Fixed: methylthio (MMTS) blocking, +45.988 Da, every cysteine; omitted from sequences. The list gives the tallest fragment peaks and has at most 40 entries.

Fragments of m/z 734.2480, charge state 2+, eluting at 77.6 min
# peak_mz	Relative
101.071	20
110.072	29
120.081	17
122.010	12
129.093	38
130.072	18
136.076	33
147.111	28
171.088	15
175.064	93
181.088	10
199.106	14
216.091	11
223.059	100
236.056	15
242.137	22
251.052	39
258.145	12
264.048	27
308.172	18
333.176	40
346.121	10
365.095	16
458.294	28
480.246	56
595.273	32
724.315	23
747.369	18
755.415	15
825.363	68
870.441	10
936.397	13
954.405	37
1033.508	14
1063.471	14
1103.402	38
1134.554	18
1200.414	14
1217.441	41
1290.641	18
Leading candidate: TCNCETEDFGEK, 99%
Modifications: only the fixed ones
Elemental formula: C56H86N14O24S4
Precursor mass error: -0.5 ppm
Intensity explained: 55%
Bonds covered: 9 of 11
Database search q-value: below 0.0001
Source protein: Heterogeneous nuclear ribonucleoprotein U (HNRNPU, A0A8V0XYP5)
Measured neutral mass: 1466.481 Da
Labelled peaks: Imm-F = 120.081 | y_1 = 147.111 | a_2 = 223.059 | b_2 = 251.052 | y_2-H2O = 258.145 | internal CN = 264.048 | y_3 = 333.176 | b_3 = 365.095 | y_4 = 480.246 | y_5 = 595.273 | y_6 = 724.315 | y_7 = 825.363 | y_8-H2O = 936.397 | y_8 = 954.405 | y_9 = 1103.402 | y_10-NH3 = 1200.414 | y_10 = 1217.441

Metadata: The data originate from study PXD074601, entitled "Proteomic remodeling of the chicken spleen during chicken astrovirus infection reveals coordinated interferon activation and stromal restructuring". Sampled organism(s): Gallus gallus. Conditions of this sample: strain: specific-pathogen-free White Leghorn; material: spleen; time: 4 days post-infection. enzyme=trypsin. Acquired on Q Exactive.